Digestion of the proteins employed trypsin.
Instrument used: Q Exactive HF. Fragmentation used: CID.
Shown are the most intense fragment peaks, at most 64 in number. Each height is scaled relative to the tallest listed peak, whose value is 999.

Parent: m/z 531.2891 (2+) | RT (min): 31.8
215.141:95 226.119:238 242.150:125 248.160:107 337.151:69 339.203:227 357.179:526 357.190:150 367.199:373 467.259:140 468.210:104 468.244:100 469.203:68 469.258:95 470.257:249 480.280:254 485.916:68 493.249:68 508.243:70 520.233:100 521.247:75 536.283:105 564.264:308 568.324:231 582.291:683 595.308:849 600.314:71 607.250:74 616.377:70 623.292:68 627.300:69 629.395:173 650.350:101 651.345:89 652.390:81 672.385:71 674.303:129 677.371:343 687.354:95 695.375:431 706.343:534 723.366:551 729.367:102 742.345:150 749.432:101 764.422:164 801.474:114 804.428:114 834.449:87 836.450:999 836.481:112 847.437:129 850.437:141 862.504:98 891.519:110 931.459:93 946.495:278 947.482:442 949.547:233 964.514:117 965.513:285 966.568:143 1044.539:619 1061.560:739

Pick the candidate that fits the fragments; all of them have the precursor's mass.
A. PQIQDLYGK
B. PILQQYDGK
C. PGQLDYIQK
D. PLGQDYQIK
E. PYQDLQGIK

A. A count of matched b and y ions gives 11 for A, 1 for B, 2 for C, 2 for D and 1 for E.

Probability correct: 99%
Ion assignments:
* 836.450 = y7
* 595.308 = y5
* 1061.560 = prec
* 582.291 = b5
* 723.366 = y6
* 706.343 = y6-NH3
* 357.179 = internal IQD
* 947.482 = y8-NH3
* 695.375 = b6
* 367.199 = y3
* 677.371 = b6-H2O
* 946.495 = y8-H2O
* 480.280 = y4
* 470.257 = internal IQDL
* 226.119 = b2
* 339.203 = b3
* 467.259 = b4
* 242.150 = internal QI
* 964.514 = y8